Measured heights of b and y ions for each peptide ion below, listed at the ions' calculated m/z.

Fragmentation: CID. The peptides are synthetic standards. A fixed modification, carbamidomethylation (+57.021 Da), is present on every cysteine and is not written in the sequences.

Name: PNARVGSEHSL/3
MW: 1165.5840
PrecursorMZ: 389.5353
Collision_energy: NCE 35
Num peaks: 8
132.102 8 y1
212.103 12 b2
219.134 31 y2
474.736 96 b9^2
478.251 58 y9^2
518.252 50 b10^2
535.273 100 y10^2
811.406 4 b8

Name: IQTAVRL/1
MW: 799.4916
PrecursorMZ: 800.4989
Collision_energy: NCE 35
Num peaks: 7
343.198 2 b3
414.235 3 b4
458.309 2 y4
513.303 3 b5
559.356 2 y5
669.404 19 b6
687.415 100 y6

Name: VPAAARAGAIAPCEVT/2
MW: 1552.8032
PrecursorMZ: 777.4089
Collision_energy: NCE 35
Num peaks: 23
508.207 1 y4
566.341 4 b6
603.824 1 b13^2
605.260 62 y5
637.378 3 b7
668.346 39 b14^2
676.297 44 y6
694.399 4 b8
717.880 68 b15^2
727.875 6 y15^2
765.437 7 b9
789.381 2 y7
860.418 2 y8
878.521 65 b10
917.440 2 y9
949.558 100 b11
988.477 3 y10
1144.578 2 y11
1206.641 2 b13
1215.615 3 y12
1286.652 1 y13
1335.684 2 b14
1357.689 1 y14

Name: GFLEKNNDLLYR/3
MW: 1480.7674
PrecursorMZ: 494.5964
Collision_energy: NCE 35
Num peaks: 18
205.097 12 b2
282.679 3 y4^2
318.181 7 b3
338.182 17 y2
402.206 2 b7^2
447.224 3 b4
451.266 47 y3
459.719 17 b8^2
516.261 14 b9^2
518.283 7 y8^2
564.350 21 y4
572.803 9 b10^2
582.804 22 y9^2
639.346 100 y10^2
679.377 2 y5
803.405 1 b7
918.432 6 b8
1031.516 1 b9

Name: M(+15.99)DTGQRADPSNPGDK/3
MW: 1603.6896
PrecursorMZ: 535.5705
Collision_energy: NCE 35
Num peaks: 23
263.070 48 b2
353.153 4 b6^2
357.674 41 y7^2
364.117 8 b3
388.671 4 b7^2
415.188 3 y8^2
416.214 9 y4
446.185 72 b8^2
494.711 1 b9^2
528.757 12 y10^2
530.257 9 y5
549.197 1 b5
592.786 5 y11^2
595.249 3 b11^2
617.289 7 y6
621.297 41 y12^2
671.821 48 y13^2
672.286 43 b13^2
714.342 100 y7
729.334 29 y14^2
829.369 7 y8
891.362 9 b8
900.406 1 y9

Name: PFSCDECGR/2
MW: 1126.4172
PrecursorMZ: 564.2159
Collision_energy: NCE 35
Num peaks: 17
232.140 2 y2
245.128 18 b2
261.110 1 y4^2
332.160 7 b3
392.171 8 y3
398.639 1 y6^2
442.155 3 y7^2
492.191 4 b4
515.690 9 y8^2
521.214 23 y4
607.218 15 b5
636.241 11 y5
736.261 3 b6
796.271 18 y6
883.303 100 y7
896.291 2 b7
1030.372 15 y8

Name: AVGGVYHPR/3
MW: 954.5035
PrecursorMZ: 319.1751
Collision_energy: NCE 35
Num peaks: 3
171.113 12 b2
393.206 100 y7^2
442.741 5 y8^2